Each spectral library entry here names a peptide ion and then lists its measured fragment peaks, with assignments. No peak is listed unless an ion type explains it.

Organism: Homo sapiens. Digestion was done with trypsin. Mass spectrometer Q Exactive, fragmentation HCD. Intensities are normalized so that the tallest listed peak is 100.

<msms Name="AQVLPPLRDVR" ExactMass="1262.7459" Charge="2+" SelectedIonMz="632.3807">
<peak_list>
<Peak m_z="101.071" i="4" label="imm(Q)"/>
<Peak m_z="158.091" i="2" label="y1-17"/>
<Peak m_z="175.119" i="15" label="y1"/>
<Peak m_z="183.076" i="5" label="b2-17"/>
<Peak m_z="200.103" i="28" label="b2"/>
<Peak m_z="257.161" i="2" label="y2-17"/>
<Peak m_z="274.187" i="100" label="y2"/>
<Peak m_z="299.171" i="22" label="b3"/>
<Peak m_z="412.256" i="2" label="b4"/>
<Peak m_z="418.242" i="3" label="y7-17^2"/>
<Peak m_z="426.756" i="7" label="y7^2"/>
<Peak m_z="483.298" i="3" label="y8^2"/>
<Peak m_z="532.831" i="2" label="y9^2"/>
<Peak m_z="579.324" i="4" label="int PPLRD"/>
<Peak m_z="738.423" i="2" label="y6-17"/>
<Peak m_z="755.451" i="2" label="y6"/>
<Peak m_z="834.492" i="2" label="y7-18"/>
<Peak m_z="835.477" i="18" label="y7-17"/>
<Peak m_z="852.504" i="18" label="y7"/>
<Peak m_z="948.561" i="4" label="y8-17"/>
<Peak m_z="965.587" i="3" label="y8"/>
<Peak m_z="990.571" i="95" label="b9"/>
<Peak m_z="1047.634" i="3" label="y9-17"/>
<Peak m_z="1061.646" i="3" label="a10"/>
<Peak m_z="1064.661" i="3" label="y9"/>
<Peak m_z="1089.641" i="3" label="b10"/>
</peak_list>
</msms>
Certainty: 99%

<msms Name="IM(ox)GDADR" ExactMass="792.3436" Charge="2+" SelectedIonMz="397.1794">
<peak_list>
<Peak m_z="158.092" i="5" label="y1-17"/>
<Peak m_z="175.119" i="57" label="y1"/>
<Peak m_z="197.128" i="7" label="b2-64"/>
<Peak m_z="261.128" i="6" label="b2"/>
<Peak m_z="361.182" i="41" label="y3"/>
<Peak m_z="365.180" i="22" label="precursor-64^2"/>
<Peak m_z="533.231" i="100" label="y5"/>
<Peak m_z="616.268" i="72" label="y6-64"/>
<Peak m_z="680.261" i="52" label="y6"/>
</peak_list>
</msms>
Certainty: 90%